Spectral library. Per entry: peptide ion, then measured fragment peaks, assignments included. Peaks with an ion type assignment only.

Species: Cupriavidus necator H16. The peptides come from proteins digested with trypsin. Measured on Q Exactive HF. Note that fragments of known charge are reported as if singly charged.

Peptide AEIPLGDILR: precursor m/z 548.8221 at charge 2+
102.0554 15 imm. E
173.0925 61 a2+
175.1195 13 y1+
201.0870 100 b2+
573.3333 32 y5+
686.4332 12 y6+
783.4744 98 y7+
Estimated confidence: 99%